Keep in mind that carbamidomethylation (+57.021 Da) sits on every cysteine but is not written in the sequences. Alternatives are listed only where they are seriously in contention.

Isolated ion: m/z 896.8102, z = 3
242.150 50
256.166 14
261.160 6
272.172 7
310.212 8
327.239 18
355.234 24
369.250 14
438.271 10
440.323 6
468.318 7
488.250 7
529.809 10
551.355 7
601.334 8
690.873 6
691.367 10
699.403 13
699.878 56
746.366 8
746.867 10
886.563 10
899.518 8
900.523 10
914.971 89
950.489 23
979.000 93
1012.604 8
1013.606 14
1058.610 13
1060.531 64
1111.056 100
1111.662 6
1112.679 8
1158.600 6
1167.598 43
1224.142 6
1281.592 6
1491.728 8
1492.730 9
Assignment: VAALLTYGAPFADQPDGDRFVVIPR - highly likely
Modified residues: none
Formula: C124H190N32O35
Calculated mass: 2687.4071 Da
Precursor error: +0.6 ppm
Residues the ladder does not order: V1-A3, P10-D13, Q14-D16, G17-D18, R19-I23, P24-R25
Fragment ions:
242.150  b3
256.166  internal AAL
272.172  y2
310.212  internal VIP
327.239  a4
355.234  b4
369.250  internal AALL
440.323  a5
468.318  b5
529.809  y9++
551.355  b6-H2O
690.873  y12-H2O++
691.367  y12-NH3++
699.878  y12++
886.563  y7
914.971  y16++
950.489  y17++
979.000  y18++
1058.610  y9
1060.531  y19++
1111.056  y20++
1158.600  y21-H2O++
1167.598  y21++
1224.142  y22++

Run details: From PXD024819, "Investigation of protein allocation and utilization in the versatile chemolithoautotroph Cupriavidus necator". The sample originates from Cupriavidus necator H16. Conditions of this sample: strain: H16 (DSM 428); genome: GCA_000009285.2; material: whole cells; setting: chemostat steady state; medium: minimal medium, ammonium limitation (fructose carbon source); dilution rate: 0.20 per hour. The digestion used trypsin. Note that the data were acquired on Q Exactive HF with HCD fragmentation.